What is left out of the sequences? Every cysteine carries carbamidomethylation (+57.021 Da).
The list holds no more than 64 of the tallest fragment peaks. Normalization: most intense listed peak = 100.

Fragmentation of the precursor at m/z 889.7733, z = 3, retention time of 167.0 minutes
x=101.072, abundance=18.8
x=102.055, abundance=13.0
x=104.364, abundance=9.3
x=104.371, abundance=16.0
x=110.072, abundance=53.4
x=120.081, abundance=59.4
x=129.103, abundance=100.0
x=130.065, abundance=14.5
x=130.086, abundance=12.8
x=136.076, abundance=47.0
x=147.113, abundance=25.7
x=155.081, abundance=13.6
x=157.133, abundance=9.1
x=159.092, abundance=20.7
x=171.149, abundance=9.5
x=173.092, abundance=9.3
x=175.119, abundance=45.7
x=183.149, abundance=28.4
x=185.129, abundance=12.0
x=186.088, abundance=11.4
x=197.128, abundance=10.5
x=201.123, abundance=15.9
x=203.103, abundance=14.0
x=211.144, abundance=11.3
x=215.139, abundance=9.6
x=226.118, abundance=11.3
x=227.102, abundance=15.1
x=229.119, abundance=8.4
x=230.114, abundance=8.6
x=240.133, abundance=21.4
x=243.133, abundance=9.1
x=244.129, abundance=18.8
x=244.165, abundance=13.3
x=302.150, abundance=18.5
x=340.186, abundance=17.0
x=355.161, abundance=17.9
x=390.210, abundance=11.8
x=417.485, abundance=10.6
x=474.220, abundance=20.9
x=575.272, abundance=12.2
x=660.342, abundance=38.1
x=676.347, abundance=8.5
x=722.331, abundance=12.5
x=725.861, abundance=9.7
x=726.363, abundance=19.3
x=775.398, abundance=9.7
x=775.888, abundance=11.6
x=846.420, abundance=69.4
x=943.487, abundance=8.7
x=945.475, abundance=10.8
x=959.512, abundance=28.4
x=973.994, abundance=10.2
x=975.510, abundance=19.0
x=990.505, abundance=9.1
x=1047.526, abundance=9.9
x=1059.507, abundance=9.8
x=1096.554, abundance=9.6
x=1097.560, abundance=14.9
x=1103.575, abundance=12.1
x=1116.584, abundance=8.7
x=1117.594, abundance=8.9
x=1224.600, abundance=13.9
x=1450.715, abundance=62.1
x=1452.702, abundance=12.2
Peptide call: TEKDTFGPIEVPEQHLWGAQTQR (near certain)
Modified residues: none
Theoretical neutral mass: 2666.3089 Da
Matched intensity: 59%
From protein: Fumarate hydratase class II (fumC, Q7WG65)
Organism: Bordetella bronchiseptica
Order not fixed by the main ion series: T1-D4, G7-E10, P12-Q14, G18-Q22
Matched peaks: y1 +R 175.119; y6 660.342; y7 +W 846.420; y8 +L 959.512; y9 +H 1096.554; y12 +PEQ 1450.715; y12^2 725.861; y13^2 +V 775.398; y19^2 1097.560; b4 474.220; b5 +T 575.272; b6 +F 722.331; b19-H2O^2 1059.507; a2 203.103; internal-GP 155.081; internal-PI-CO 183.149; internal-VP 197.128; internal-EV-CO 201.123; internal-PI 211.144; internal-IE-CO 215.139; internal-PE 227.102; internal-EV 229.119; internal-QT 230.114; internal-IE 243.133; internal-KD 244.129; internal-FGP 302.150; internal-PIE 340.186; internal-PEQ 355.161; immonium Q 101.072; immonium E 102.055; immonium H 110.072; immonium F 120.081; immonium W 159.092

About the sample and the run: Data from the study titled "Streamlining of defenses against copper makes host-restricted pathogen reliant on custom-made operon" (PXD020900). The sample under study is from Bordetella bronchiseptica. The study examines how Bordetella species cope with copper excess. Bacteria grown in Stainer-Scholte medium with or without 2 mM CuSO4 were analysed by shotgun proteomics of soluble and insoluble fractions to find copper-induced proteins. Experimental condition: material: cells; medium: Stainer-Scholte medium. Protein digestion was performed with trypsin. Which instrument? Q Exactive.